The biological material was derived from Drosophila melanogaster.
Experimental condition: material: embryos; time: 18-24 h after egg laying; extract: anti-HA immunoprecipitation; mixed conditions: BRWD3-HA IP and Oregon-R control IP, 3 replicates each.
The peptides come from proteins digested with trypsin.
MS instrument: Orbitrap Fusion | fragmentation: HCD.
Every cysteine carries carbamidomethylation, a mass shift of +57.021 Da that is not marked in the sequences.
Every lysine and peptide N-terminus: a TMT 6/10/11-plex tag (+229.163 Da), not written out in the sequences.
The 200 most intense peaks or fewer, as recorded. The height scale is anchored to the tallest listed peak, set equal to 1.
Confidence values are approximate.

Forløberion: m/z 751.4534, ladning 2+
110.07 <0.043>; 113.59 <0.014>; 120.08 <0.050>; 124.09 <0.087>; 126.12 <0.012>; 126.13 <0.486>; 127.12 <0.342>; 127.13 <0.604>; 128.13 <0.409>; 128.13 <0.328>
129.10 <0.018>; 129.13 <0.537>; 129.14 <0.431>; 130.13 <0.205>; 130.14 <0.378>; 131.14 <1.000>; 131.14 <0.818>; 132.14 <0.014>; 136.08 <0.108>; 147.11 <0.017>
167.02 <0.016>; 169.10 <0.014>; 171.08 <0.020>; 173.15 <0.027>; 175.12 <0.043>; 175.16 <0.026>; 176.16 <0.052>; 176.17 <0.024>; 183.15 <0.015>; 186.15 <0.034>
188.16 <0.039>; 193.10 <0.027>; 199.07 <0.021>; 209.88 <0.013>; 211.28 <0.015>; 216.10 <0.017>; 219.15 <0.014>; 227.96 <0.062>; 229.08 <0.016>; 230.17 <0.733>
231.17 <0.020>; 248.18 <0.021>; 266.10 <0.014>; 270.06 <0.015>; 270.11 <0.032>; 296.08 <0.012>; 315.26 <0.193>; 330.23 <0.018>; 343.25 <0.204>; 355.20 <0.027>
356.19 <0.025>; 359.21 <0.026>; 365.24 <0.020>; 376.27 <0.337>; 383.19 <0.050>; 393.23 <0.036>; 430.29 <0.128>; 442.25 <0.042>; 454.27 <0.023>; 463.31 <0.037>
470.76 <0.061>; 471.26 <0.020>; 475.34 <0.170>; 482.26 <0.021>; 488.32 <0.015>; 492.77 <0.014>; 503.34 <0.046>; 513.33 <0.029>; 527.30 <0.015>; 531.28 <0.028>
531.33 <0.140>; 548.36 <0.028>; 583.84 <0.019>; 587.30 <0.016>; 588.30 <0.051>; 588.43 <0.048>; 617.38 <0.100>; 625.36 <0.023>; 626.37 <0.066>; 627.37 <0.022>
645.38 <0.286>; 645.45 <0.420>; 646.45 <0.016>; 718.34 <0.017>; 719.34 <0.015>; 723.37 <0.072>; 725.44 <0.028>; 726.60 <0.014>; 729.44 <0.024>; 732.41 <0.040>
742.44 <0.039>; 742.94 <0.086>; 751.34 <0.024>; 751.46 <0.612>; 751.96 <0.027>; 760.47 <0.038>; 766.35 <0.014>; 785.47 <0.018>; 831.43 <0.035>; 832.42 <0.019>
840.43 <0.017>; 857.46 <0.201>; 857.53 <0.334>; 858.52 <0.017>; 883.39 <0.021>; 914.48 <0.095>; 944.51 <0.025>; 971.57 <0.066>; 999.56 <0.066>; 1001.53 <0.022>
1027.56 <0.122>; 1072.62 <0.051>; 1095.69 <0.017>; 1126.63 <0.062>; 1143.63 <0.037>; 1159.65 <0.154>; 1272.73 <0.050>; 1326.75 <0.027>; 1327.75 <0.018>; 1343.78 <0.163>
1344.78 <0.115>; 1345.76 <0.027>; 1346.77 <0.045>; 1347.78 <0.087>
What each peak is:
reporter ion 126.12
reporter ion 126.13
reporter ion 127.12
reporter ion 127.13
reporter ion 128.13
reporter ion 128.13
reporter ion 129.13
reporter ion 129.14
reporter ion 130.13
reporter ion 130.14
reporter ion 131.14
reporter ion 131.14
reporter ion+i 132.14
internal-TN 216.10
whole tag 230.17
whole tag+i 231.17
internal-PDG 270.11
a1 315.26
b1 343.25
y1 376.27
internal-PDGL 383.19
b2 430.29
y2 475.34
internal-PDGLV 482.26
a3 503.34
b3-H2O 513.33
b3 531.33
y3 588.43
a4 617.38
b4-H2O 627.37
b4 645.38
y4 645.45
y4+i 646.45
precursor-NH3^2 742.94
precursor^2 751.46
precursor^2+i 751.96
y5 760.47
b6-NH3 840.43
b6 857.46
y6 857.53
b7 914.48
y7 971.57
a8 999.56
b8 1027.56
y8 1072.62
b9 1126.63
y9 1159.65
Best hit: ISTNPDGLVK
How sure: confident, 99%
Modifications: only the fixed ones
Chemical formula: C61[13C]8H118N14[15N]2O20
Calculated monoisotopic mass: 1500.8917 Da
Error: +0.3 ppm
Matched intensity: 81%
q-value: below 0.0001
Protein: Protein Obscurin (Obsc, A8DYP0)
Protein positions: 2269-2278
Measured neutral mass: 1500.892 Da
Order not shown by the fragments: none